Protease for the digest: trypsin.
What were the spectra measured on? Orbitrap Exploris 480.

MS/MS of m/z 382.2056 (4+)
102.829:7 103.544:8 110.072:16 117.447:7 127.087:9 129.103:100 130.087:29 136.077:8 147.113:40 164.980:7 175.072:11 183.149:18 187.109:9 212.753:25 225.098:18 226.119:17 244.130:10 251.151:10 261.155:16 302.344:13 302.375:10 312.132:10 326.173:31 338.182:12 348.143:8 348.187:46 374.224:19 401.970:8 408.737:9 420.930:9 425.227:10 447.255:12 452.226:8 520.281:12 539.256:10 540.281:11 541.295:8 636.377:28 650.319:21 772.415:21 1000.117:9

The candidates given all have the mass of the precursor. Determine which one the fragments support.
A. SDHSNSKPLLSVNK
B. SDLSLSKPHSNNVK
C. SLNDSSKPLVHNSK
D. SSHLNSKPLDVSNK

Option D, SSHLNSKPLDVSNK. Counting the matched b and y ions gives 4 for A, 1 for B, 2 for C and 10 for D.

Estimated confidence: 99%
Matched peaks:
y(1)-H2O	129.103
y(3)	348.187
y(1)	147.113
internal-PLD	326.173
y(1)-NH3	130.087
y(7)	772.415
y(2)	261.155
imm H	110.072
y(6)(2+)	338.182
y(4)	447.255
b(10)(2+)	540.281
b(2)	175.072
b(5)	539.256
b(3)	312.132
y(2)-NH3	244.130
internal-SHLN	452.226